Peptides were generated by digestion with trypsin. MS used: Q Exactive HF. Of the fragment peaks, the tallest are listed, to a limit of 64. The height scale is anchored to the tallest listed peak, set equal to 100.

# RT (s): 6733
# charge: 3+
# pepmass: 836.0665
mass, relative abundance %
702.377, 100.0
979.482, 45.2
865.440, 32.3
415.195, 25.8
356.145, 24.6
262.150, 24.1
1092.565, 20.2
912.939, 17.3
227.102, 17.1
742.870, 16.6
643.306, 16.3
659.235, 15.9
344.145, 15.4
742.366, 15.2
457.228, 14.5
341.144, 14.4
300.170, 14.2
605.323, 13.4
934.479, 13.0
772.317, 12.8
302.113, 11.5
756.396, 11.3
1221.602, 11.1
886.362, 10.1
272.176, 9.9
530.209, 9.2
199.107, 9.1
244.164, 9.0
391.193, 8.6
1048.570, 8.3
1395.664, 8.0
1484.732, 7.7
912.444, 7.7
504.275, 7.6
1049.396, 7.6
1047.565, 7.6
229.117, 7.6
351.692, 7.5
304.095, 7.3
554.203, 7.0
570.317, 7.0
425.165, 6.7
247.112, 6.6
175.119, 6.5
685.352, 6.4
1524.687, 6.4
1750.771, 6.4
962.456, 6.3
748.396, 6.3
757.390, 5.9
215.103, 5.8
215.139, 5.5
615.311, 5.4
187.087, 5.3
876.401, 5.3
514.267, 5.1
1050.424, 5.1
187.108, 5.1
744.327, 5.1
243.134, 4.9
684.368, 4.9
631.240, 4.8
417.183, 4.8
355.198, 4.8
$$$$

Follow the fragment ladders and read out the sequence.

Precursor m/z 836.0665 at 3+ works out to 2505.178 Da neutral mass.

Here is the y series, read from the C-terminus and starting from water plus a proton (19.018):
y1 175.119: +156.101 = R
y2 262.150: +87.031 = S
y3 391.193: +129.043 = E
y4 504.275: +113.082 = L/I
y5 605.323: +101.048 = T
y6 702.377: +97.054 = P
y7 865.440: +163.063 = Y
y8 979.482: +114.042 = N
y9 1092.565: +113.083 = L/I
y10 1221.602: +129.037 = E
y(n) 1395.664: +174.062 = a mass that would fit S + S
y(n) 1524.687: +129.023 = E
MH+ - last y ion: 981.50 = an unassigned stretch

b series, reading in from the N-terminus, initial value a proton (1.007):
b2 300.170: +299.163 = a gap consistent with L/I + W
b3 415.195: +115.025 = D
b4 514.267: +99.072 = V
b5 643.306: +129.039 = E
b6 756.396: +113.090 = L/I

Across the two ladders, b 756.396 to the complement of y 1524.687: 226.11 = a gap consistent with E + P

Result: <299.163>DVEL<226.11>E<174.062>ELNYPTLESR, incomplete where a mass is shown. L stands for leucine or isoleucine, which have the same mass.

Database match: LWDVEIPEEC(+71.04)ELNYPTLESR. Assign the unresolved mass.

LW weighs 299.163, for the gap of 299.163.
PE weighs 226.095, for the gap of 226.11.
C(+71.04) weighs 174.046, for the gap of 174.062.
The peptide's calculated mass is 2505.173 Da.

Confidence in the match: 0.90
Ion assignments:
y1	175.119
int(DV-CO)	187.108
int(PT)	199.107
int(DV)	215.103
int(TL)	215.139
int(PE)	227.102
int(VE)	229.117
int(EI)	243.134
y2	262.150
a2	272.176
b2	300.170
int(WD)	302.113
int(EC(+71.04))	304.095
int(DVE)	344.145
y6^2	351.692
int(PEE)	356.145
y3	391.193
b3	415.195
int(C(+71.04)EL)	417.183
int(DVEI)	457.228
y4	504.275
b4	514.267
y5	605.323
a5	615.311
b5	643.306
int(PEEC(+71.04)E)	659.235
y6-H2O	684.368
y6-NH3	685.352
y6	702.377
b6	756.396
int(PEEC(+71.04)EL)	772.317
y7	865.440
y8-NH3	962.456
y8	979.482
y9	1092.565
y10	1221.602
y11	1395.664
y12	1524.687